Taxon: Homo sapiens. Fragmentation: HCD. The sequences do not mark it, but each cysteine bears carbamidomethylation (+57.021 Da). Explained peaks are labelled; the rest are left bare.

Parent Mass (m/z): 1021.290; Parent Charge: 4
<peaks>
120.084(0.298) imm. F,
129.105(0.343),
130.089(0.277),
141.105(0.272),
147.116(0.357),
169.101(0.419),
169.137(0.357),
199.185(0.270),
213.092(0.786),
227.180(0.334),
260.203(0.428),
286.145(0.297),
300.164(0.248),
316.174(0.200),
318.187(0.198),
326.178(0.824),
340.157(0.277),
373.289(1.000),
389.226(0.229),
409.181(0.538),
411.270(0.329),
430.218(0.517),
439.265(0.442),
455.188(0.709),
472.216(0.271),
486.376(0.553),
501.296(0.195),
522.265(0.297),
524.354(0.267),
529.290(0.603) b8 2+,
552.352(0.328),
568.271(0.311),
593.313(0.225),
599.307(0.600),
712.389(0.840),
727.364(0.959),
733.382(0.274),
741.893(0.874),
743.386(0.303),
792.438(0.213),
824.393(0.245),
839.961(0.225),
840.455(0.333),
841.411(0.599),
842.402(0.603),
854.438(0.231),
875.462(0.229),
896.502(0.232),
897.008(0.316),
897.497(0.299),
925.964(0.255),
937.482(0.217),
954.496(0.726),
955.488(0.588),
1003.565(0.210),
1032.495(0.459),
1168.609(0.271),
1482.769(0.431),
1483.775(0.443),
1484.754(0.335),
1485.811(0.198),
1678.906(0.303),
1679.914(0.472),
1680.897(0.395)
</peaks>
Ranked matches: {"ERELPLYRHIAQLAGNSDLILPVPAFNVIN(deam)GGSHAGNK": "very weak", "ERELPLYRHIAQLAGN(deam)SDLILPVPAFNVINGGSHAGNK": "very weak", "ERELPLYRHIAQLAGNSDLILPVPAFNVINGGSHAGNK isolated at M+1": "very weak", "ERELPLYRHIAQ(deam)LAGNSDLILPVPAFNVINGGSHAGNK": "very weak"}
Neutral mass: 4081.131 Da